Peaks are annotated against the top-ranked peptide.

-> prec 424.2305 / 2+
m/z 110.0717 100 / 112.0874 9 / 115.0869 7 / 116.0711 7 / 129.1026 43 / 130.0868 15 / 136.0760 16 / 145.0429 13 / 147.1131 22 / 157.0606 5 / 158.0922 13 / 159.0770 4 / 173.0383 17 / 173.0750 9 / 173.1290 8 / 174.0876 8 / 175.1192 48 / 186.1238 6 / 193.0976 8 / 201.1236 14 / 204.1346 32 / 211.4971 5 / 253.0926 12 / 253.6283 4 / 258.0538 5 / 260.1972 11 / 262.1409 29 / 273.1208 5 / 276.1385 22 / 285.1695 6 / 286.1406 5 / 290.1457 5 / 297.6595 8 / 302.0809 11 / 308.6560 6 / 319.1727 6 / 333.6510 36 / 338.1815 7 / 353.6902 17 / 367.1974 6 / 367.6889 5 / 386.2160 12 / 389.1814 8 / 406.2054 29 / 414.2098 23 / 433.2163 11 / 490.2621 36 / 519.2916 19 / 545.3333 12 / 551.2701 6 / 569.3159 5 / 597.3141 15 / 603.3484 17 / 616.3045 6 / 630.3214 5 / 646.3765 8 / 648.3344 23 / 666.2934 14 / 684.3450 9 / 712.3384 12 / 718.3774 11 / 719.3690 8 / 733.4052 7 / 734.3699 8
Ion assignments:
147.11,y1
260.20,y2
545.33,y5
646.38,y6
733.41,y7
129.10,y1-H2O
130.09,y1-NH3
174.09,a2
Candidates, best first:
- NSTGVEIK, 90%
Molecular formula: C35H62N10O14
Precursor mass error: +2.1 ppm
Matched intensity: 14%
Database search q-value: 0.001
From protein: CCR4-NOT transcription complex subunit 11 (CNOT11, Q9UKZ1)
Residues: 320-327
Probably co-isolated: RQEHDISLDR (3+), giving y1 175.12, b2 285.17, y2 290.15, b3 414.21, y4 490.26, b4 551.27, y5 603.35, b5 666.29, y6 718.38

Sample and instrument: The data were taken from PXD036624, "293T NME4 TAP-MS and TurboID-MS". Source organism: Homo sapiens. Proteins were digested with trypsin. Spectra from Q Exactive HF, fragmentation method HCD.